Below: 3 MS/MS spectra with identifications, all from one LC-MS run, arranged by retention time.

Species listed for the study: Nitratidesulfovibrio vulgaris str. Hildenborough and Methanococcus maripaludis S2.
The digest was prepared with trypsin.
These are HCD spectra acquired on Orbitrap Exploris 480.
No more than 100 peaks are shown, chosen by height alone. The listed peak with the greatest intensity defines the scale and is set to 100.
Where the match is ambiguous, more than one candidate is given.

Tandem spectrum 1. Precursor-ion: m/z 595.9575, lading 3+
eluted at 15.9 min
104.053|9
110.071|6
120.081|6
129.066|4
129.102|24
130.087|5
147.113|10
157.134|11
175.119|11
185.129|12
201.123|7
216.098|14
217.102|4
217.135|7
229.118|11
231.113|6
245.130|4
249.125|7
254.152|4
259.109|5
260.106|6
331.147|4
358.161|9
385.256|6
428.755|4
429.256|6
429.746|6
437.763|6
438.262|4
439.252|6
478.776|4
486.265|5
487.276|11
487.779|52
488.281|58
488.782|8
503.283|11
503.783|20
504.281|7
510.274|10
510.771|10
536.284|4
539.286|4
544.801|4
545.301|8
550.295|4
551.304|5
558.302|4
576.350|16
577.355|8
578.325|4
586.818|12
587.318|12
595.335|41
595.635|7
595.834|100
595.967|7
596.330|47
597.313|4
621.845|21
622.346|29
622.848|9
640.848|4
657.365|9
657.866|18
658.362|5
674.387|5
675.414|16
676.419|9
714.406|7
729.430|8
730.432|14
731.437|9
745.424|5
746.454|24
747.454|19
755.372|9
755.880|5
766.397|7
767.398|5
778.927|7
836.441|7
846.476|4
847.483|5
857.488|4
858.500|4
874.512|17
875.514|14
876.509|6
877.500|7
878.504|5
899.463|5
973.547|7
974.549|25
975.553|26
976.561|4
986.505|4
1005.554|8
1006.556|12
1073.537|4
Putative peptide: EFGGDGGGHNIASGAAIQK, probability 0.90
Modified residues: none | Chemical formula: C75H116N24O27 | Theoretical neutral mass: 1784.8442 Da | From protein: RecJ related protein (MMP0547, Q6LZS6) | Residues whose order the peaks leave open: E1-F2, G3-D5, G6-N10, S13-Q18
Peak labels: y1 147.113; y7 674.387; y8 745.424; y9 858.500; y14++ 640.848; y17++ 755.372; y1-H2O 129.102; y1-NH3 130.087; y7-NH3 657.365; b2-H2O 259.109; a2 249.125; Imm-H 110.071; Imm-F 120.081; y17++ isotope 755.880
Another precursor seems to contribute: ALMQAVSSVKR [z=2] - y1 175.119; b2 185.129; y5 576.350; y6 675.414; y7 746.454; y8 874.512; y9 1005.554

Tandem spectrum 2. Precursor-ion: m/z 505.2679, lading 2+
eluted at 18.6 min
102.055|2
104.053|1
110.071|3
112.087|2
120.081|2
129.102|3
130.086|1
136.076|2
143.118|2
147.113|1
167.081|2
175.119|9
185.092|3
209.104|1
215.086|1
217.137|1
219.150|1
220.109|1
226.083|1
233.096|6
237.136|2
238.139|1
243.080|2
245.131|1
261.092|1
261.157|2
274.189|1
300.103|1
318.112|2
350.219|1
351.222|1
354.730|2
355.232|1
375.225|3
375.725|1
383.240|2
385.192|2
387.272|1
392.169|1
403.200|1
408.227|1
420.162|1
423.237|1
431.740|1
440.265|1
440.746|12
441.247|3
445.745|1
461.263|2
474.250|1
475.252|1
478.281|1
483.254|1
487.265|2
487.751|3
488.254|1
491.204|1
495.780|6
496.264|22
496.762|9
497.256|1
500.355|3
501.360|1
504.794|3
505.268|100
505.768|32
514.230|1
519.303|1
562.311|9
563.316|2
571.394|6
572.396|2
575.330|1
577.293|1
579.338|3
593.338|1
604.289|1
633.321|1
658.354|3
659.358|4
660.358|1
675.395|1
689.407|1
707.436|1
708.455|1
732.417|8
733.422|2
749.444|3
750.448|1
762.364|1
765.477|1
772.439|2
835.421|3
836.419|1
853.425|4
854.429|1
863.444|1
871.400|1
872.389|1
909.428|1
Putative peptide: EMGITFRR, probability 0.99
Modified residues: none | Chemical formula: C43H72N14O12S | Theoretical neutral mass: 1008.5175 Da | From protein: RNase L inhibitor (MMP0382, Q6M089) | Residues whose order the peaks leave open: T5-R7
Peak labels: y1 175.119; y4 579.338; y6 749.444; y6++ 375.225; y7++ 440.746; b2 261.092; b3 318.112; b7 835.421; y3-NH3 461.263; y4-NH3 562.311; y5-NH3 675.395; y6-NH3 732.417; y7-H2O++ 431.740; b2-H2O 243.080; b3-H2O 300.103; b5-H2O 514.230; a1 102.055; a2 233.096; precursor-H2O++ 496.264; precursor++ 505.268; internal-MGIT 403.200; Imm-M 104.053; Imm-R-NH3 112.087; Imm-F 120.081; y6++ isotope 375.725; y7++ isotope 441.247; precursor-H2O++ isotope 496.762; precursor++ isotope 505.768; y4-NH3 isotope 563.316; y6-NH3 isotope 733.422; y6 isotope 750.448; b7 isotope 836.419

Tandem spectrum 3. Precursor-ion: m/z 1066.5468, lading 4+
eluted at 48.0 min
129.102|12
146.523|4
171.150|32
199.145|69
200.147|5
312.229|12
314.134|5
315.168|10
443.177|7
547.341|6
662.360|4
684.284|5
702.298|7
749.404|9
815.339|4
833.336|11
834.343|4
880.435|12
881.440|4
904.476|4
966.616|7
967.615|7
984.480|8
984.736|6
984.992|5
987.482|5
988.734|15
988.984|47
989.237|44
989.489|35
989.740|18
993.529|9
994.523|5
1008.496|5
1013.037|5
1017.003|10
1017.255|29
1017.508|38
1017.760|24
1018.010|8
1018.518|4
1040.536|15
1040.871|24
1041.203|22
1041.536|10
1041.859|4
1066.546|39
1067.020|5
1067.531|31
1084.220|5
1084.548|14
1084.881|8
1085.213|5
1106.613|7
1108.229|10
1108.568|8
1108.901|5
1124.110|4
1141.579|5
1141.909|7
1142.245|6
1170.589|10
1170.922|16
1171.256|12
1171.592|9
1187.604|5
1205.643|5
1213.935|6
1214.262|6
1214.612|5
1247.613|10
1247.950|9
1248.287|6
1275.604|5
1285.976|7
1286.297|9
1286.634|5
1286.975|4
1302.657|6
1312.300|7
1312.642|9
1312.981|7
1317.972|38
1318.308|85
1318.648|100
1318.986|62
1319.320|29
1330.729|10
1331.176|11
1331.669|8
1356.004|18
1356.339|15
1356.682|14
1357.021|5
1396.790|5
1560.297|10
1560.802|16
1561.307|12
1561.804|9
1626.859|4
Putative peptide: VVLPDTESTAMPSFKGPLEVEVEKTDEEVLLMSDLMRK, probability 0.99
Modified residues: none | Chemical formula: C186H308N44O63S3 | Theoretical neutral mass: 4262.1412 Da | From protein: Tungsten containing formylmethanofuran dehydrogenase, subunit D (fwdD, Q6LXU9) | Residues whose order the peaks leave open: P4-E7, T9-A10, P12-E23, K24-V29, L35-K38
Peak labels: y4 547.341; y5 662.360; y6 749.404; y7 880.435; y8 993.529; y9 1106.613; y15++ 904.476; y27++ 1560.297; y27+++ 1040.536; y28+++ 1084.220; y30+++ 1141.579; y31+++ 1170.589; y35+++ 1317.972; y35++++ 988.734; b2 199.145; b3 312.229; y1-H2O 129.102; a2 171.150; precursor++++ 1066.546; internal-PDT 314.134; internal-PDTE 443.177; b2 isotope 200.147; y7 isotope 881.440; y35++++ isotope 988.984; y35++++ 2nd isotope 989.237; y35++++ 3rd isotope 989.489; y8 isotope 994.523; y27+++ isotope 1040.871; y27+++ 2nd isotope 1041.203; y27+++ 3rd isotope 1041.536; y28+++ isotope 1084.548; y28+++ 2nd isotope 1084.881; y28+++ 3rd isotope 1085.213; y30+++ isotope 1141.909; y30+++ 2nd isotope 1142.245; y31+++ isotope 1170.922; y31+++ 2nd isotope 1171.256; y31+++ 3rd isotope 1171.592; y35+++ isotope 1318.308; y35+++ 2nd isotope 1318.648; y35+++ 3rd isotope 1318.986; y27++ isotope 1560.802; y27++ 2nd isotope 1561.307; y27++ 3rd isotope 1561.804